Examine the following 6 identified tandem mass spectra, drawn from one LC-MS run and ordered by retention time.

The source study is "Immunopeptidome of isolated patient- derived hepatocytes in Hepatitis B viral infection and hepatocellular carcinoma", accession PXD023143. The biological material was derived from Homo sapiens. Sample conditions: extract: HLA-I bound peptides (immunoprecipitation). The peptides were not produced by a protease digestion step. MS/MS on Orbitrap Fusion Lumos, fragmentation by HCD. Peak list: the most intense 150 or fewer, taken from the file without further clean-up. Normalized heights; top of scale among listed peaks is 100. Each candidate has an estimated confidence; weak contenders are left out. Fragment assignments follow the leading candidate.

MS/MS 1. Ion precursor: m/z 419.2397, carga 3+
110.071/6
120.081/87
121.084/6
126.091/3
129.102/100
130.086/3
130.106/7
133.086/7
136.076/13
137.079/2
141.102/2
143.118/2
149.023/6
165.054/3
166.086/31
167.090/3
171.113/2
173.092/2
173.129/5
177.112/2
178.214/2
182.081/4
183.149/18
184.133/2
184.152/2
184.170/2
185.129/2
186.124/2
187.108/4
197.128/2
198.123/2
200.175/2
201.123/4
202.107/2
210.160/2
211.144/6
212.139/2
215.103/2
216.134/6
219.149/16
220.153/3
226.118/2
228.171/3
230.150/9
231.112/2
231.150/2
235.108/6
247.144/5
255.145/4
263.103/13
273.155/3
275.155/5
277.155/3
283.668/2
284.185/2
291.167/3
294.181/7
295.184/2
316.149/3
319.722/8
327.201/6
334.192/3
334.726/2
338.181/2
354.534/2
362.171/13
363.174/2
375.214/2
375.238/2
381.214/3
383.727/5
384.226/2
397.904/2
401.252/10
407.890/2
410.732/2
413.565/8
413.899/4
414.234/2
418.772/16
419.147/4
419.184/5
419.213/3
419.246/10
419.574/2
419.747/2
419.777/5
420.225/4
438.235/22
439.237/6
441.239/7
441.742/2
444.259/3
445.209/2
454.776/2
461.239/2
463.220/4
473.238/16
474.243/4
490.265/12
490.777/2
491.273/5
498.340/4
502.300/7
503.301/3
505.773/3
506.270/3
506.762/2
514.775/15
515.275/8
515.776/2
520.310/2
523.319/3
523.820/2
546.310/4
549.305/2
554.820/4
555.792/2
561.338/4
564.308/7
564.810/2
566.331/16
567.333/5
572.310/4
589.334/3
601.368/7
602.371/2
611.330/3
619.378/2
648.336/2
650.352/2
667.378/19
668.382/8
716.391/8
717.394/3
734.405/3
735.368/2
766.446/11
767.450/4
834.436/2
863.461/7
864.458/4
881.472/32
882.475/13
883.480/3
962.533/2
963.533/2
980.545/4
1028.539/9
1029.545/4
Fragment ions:
120.08	Imm-F
121.08	Imm-F 13C
166.09	y1
167.09	y1 13C
173.13	internal VT-CO
186.12	internal KG
187.11	internal DV-CO
198.12	internal SK-H2O
200.18	a2
201.12	internal VT
210.16	b2-H2O
211.14	b2-NH3
212.14	internal TK-H2O
215.10	internal DV
216.13	internal SK
219.15	internal VF-CO
220.15	internal VF-CO 13C
228.17	b2
230.15	internal TK
235.11	internal FD-CO
247.14	internal VF
255.15	internal KGS-H2O
263.10	internal FD
273.16	internal KGS
275.16	y5-NH3(2+)
277.16	y2-NH3
283.67	y5(2+)
294.18	y2
295.18	y2 13C
316.15	internal DVT
334.19	y6(2+)
362.17	internal VFD
363.17	internal VFD 13C
375.21	y7-NH3(2+)
375.24	b3
381.21	y3
383.73	y7(2+)
384.23	y7(2+) 13C
401.25	internal KGSK
413.57	precursor-NH3(3+)
413.90	precursor-NH3(3+) 13C
414.23	precursor-NH3(3+) 13C2
420.23	y4-H2O
438.24	y4
439.24	y4 13C
441.24	y8(2+)
441.74	y8(2+) 13C
461.24	internal VFDV
463.22	internal FDVT
473.24	b4-NH3
474.24	b4-NH3 13C
490.27	b4
491.27	b4 13C
505.77	y9-H2O(2+)
506.27	y9-H2O(2+) 13C
514.78	y9(2+)
515.28	y9(2+) 13C
515.78	y9(2+) 13C2
549.31	y5-NH3
555.79	y10-NH3(2+)
561.34	a5
564.31	y10(2+)
564.81	y10(2+) 13C
566.33	y5
567.33	y5 13C
572.31	b5-NH3
589.33	b5
650.35	y6-NH3
667.38	y6
668.38	y6 13C
766.45	y7
767.45	y7 13C
863.46	y8-H2O
864.46	y8-H2O 13C
881.47	y8
882.48	y8 13C
883.48	y8 13C2
962.53	b9
963.53	b9 13C
1028.54	y9
1029.55	y9 13C
Best candidate: KVFDVTKGSKF
Assignment confidence: confident, 99%
Order not shown by the fragments: none

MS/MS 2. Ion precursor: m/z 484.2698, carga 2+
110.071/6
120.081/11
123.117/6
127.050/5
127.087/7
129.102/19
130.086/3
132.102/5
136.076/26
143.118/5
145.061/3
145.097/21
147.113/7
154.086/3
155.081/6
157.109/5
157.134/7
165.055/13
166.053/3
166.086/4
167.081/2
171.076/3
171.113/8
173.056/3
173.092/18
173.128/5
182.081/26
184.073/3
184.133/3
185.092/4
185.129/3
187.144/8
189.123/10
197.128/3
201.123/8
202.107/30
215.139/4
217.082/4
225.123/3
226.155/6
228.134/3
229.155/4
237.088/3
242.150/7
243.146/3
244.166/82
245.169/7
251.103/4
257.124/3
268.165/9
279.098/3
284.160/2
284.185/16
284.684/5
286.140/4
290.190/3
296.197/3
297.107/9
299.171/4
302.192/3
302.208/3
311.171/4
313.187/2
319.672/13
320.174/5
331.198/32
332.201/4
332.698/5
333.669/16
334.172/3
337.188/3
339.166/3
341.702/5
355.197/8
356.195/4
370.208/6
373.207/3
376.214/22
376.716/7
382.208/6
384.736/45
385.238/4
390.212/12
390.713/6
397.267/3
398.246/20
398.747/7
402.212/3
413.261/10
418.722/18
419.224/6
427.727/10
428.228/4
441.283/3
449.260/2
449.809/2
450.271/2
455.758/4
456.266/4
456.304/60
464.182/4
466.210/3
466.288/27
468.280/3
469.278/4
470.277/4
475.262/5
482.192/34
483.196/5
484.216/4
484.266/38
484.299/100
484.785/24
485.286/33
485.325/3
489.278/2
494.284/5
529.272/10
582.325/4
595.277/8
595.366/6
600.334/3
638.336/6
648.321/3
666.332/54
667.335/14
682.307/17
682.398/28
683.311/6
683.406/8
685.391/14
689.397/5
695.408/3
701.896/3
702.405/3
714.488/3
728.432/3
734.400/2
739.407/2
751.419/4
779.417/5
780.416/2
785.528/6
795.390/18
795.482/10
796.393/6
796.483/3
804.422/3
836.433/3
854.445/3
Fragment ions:
110.07	Imm-H
132.10	y1
145.06	a2
171.11	y2-H2O
173.06	b2
189.12	y2
286.14	b3
302.21	y3
332.70	y6-H2O(2+)
333.67	b6(2+)
334.17	b6(2+) 13C
341.70	y6(2+)
390.21	b7(2+)
390.71	b7(2+) 13C
398.25	y7(2+)
398.75	y7(2+) 13C
418.72	b8(2+)
419.22	b8(2+) 13C
455.76	y8(2+)
475.26	precursor-H2O(2+)
484.27	precursor(2+)
494.28	internal LSRH
529.27	b5
595.37	y5
638.34	a6
648.32	b6-H2O
666.33	b6
667.34	b6 13C
682.40	y6
683.41	y6 13C
751.42	a7
779.42	b7
780.42	b7 13C
795.48	y7
796.48	y7 13C
836.43	b8
Best candidate: GDLSRHLGL
Assignment confidence: confident, 99%
Order not shown by the fragments: none

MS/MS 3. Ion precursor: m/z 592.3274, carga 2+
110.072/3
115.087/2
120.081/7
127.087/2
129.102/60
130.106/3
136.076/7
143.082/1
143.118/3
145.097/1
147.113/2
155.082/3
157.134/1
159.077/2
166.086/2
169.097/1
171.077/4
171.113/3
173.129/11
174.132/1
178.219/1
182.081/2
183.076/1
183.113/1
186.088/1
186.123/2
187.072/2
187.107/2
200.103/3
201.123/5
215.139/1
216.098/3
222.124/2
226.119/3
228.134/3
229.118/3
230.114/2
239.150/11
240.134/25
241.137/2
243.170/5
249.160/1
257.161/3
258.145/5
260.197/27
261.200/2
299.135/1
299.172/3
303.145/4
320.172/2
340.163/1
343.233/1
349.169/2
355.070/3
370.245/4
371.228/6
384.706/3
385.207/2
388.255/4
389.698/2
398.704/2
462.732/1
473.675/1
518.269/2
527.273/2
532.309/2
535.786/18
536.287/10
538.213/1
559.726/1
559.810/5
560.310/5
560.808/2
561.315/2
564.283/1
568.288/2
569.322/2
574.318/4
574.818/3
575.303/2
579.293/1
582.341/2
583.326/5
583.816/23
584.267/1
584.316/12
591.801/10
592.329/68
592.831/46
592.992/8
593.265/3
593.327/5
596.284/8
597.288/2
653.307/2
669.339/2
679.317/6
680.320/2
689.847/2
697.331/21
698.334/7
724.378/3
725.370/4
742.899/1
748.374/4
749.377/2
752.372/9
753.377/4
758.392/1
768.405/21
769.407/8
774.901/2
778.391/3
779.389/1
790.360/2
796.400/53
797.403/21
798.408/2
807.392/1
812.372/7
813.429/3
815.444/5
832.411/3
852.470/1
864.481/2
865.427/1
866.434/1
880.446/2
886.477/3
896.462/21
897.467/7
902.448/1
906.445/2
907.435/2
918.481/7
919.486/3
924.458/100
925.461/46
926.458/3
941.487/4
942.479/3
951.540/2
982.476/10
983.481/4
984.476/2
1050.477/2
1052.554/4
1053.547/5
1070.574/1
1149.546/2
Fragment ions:
120.08	Imm-F
136.08	Imm-Y
173.13	internal TV-CO
174.13	internal TV-CO 13C
183.11	internal TV-H2O
201.12	internal TV
228.13	internal VQ
243.17	y2-NH3
257.16	internal QK
260.20	y2
261.20	y2 13C
303.15	b2-NH3
320.17	b2
340.16	b5-H2O(2+)
349.17	b5(2+)
370.25	y3-H2O
371.23	y3-NH3
388.26	y3
389.70	b6-H2O(2+)
398.70	b6(2+)
462.73	b7(2+)
518.27	b8-NH3(2+)
568.29	a4
583.33	precursor-H2O(2+)
583.82	precursor-NH3(2+)
584.32	precursor-NH3(2+) 13C
592.33	precursor(2+)
592.83	precursor(2+) 13C
593.33	precursor(2+) 13C2
596.28	b4
597.29	b4 13C
669.34	a5
679.32	b5-H2O
680.32	b5-H2O 13C
697.33	b5
698.33	b5 13C
768.41	a6
769.41	a6 13C
778.39	b6-H2O
779.39	b6-H2O 13C
796.40	b6
797.40	b6 13C
798.41	b6 13C2
864.48	y7
896.46	a7
897.47	a7 13C
906.45	b7-H2O
907.44	b7-NH3
924.46	b7
925.46	b7 13C
926.46	b7 13C2
1052.55	b8
Best candidate: YRFETVQKL
Assignment confidence: confident, 99%
Order not shown by the fragments: Y1-R2, F3-E4

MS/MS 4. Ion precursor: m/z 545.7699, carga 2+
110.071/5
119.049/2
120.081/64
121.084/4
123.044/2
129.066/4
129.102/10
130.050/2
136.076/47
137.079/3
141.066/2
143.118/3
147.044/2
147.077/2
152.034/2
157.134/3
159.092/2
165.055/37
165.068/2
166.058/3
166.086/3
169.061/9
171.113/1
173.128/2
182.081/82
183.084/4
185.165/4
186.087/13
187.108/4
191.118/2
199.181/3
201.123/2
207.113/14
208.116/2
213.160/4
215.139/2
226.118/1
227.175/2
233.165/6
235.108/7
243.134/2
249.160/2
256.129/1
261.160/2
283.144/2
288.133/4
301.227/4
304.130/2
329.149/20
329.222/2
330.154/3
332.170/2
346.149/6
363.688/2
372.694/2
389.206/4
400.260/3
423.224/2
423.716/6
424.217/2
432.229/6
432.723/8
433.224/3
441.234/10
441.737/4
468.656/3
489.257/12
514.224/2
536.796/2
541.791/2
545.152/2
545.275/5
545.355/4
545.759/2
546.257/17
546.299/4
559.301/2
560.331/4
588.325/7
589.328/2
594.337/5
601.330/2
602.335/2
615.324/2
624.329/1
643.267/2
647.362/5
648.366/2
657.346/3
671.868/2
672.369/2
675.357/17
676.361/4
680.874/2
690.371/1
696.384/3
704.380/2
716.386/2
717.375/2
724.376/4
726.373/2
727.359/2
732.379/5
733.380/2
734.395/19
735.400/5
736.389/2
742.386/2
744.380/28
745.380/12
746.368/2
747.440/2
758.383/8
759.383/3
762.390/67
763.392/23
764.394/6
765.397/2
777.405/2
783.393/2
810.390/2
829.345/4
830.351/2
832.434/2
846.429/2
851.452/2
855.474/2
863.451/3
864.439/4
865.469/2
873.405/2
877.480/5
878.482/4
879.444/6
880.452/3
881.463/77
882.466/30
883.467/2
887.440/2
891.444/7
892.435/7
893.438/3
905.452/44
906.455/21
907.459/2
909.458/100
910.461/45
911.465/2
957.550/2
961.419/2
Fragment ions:
120.08	Imm-F
121.08	Imm-F 13C
136.08	Imm-Y
137.08	Imm-Y 13C
169.06	b2-NH3
182.08	y1
183.08	y1 13C
186.09	b2
187.11	internal VS
207.11	internal SF-CO
208.12	internal SF-CO 13C
235.11	internal SF
329.15	y2
330.15	y2 13C
372.69	b7-H2O(2+)
489.26	b4
560.33	a5
588.33	b5
589.33	b5 13C
647.36	a6
648.37	a6 13C
657.35	b6-H2O
675.36	b6
676.36	b6 13C
734.40	a7
735.40	a7 13C
744.38	b7-H2O
745.38	b7-H2O 13C
758.38	y6
759.38	y6 13C
762.39	b7
763.39	b7 13C
764.39	b7 13C2
765.40	b7 13C3
881.46	a8
882.47	a8 13C
883.47	a8 13C2
887.44	y7-H2O
891.44	b8-H2O
892.44	b8-NH3
893.44	b8-NH3 13C
905.45	y7
906.46	y7 13C
907.46	y7 13C2
909.46	b8
910.46	b8 13C
911.47	b8 13C2
Best candidate: GQFRVSSFY
Assignment confidence: confident, 99%
Order not shown by the fragments: G1-Q2

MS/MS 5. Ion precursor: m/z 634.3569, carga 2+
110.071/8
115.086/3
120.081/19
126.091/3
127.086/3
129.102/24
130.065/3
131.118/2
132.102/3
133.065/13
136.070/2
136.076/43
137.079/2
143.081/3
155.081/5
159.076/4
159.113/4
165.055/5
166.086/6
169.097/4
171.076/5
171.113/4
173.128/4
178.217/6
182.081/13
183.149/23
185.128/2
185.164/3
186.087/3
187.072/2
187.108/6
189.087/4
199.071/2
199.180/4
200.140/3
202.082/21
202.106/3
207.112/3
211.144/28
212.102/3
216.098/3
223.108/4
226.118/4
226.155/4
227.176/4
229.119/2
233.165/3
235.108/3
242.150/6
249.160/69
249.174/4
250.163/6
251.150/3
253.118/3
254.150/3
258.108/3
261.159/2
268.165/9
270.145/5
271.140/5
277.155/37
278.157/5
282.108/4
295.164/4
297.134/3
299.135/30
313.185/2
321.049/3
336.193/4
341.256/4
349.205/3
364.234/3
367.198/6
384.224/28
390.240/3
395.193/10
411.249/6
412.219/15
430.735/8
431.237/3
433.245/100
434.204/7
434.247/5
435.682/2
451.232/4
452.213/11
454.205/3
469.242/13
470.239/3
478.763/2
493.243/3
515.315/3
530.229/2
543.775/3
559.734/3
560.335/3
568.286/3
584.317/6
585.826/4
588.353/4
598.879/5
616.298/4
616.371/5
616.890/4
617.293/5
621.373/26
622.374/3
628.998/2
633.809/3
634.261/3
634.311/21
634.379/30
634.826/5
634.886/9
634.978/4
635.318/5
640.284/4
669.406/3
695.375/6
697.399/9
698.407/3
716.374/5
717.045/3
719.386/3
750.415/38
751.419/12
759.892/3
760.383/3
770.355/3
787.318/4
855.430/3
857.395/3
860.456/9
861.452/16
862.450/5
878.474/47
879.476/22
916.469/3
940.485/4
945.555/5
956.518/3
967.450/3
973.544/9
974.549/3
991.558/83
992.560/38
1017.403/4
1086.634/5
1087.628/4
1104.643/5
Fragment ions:
136.08	Imm-Y
137.08	Imm-Y 13C
159.08	internal EG-CO
182.08	y1
187.07	internal EG
199.18	internal II-CO
227.18	internal II
242.15	internal IQ
249.16	a2
250.16	a2 13C
258.11	internal QE
277.16	b2
278.16	b2 13C
295.16	y2
367.20	y6-NH3(2+)
390.24	b3
430.74	b7(2+)
431.24	b7(2+) 13C
478.76	b8-NH3(2+)
621.37	y5
622.37	y5 13C
750.42	y6
751.42	y6 13C
860.46	b7
861.45	y7-NH3
862.45	y7-NH3 13C
878.47	y7
879.48	y7 13C
945.56	a8
956.52	b8-NH3
973.54	b8
974.55	b8 13C
991.56	y8
992.56	y8 13C
1086.63	b9
1087.63	b9 13C
1104.64	y9
Best candidate: YIIQEGRILY
Assignment confidence: confident, 99%
Order not shown by the fragments: G6-R7

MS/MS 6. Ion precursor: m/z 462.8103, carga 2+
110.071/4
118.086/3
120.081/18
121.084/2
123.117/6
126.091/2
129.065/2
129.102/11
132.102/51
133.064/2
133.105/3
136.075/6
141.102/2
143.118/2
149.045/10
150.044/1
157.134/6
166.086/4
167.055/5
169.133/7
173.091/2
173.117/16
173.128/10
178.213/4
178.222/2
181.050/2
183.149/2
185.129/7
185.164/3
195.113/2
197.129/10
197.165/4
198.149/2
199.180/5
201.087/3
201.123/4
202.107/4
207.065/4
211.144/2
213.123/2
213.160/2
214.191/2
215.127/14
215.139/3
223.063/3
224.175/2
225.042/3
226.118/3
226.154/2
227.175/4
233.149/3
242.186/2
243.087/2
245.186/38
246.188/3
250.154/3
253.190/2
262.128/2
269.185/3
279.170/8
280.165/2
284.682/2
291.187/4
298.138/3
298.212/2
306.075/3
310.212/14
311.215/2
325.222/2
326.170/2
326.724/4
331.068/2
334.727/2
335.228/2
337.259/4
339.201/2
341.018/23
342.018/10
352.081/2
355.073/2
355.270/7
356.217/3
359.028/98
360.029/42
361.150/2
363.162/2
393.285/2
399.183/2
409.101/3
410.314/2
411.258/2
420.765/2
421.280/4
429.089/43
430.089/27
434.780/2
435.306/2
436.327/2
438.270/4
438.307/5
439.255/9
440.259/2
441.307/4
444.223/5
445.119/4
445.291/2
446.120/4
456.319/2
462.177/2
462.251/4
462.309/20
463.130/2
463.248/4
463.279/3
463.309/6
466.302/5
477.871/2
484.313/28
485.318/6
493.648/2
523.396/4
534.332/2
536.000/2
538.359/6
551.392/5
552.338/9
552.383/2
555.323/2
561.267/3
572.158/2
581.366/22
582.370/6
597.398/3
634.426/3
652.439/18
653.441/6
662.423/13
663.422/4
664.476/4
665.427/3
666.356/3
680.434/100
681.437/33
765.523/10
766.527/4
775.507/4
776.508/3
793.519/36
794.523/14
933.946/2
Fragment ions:
132.10	y1
133.11	y1 13C
214.19	a2
224.18	b2-H2O
227.18	y2-H2O
242.19	b2
245.19	y2
246.19	y2 13C
291.19	b5(2+)
310.21	internal PVL
311.22	internal PVL 13C
326.17	internal EPV
337.26	b3-H2O
355.27	b3
356.22	internal LLE
439.26	internal LEPV
440.26	internal LEPV 13C
441.31	y4
456.32	a4
466.30	b4-H2O
484.31	b4
485.32	b4 13C
552.34	y5-H2O
581.37	b5
582.37	b5 13C
652.44	a6
653.44	a6 13C
662.42	b6-H2O
663.42	b6-H2O 13C
665.43	y6-H2O
680.43	b6
681.44	b6 13C
765.52	a7
766.53	a7 13C
775.51	b7-H2O
776.51	b7-H2O 13C
793.52	b7
794.52	b7 13C
Best candidate: KLLEPVLL
Assignment confidence: confident, 99%
Order not shown by the fragments: K1-L2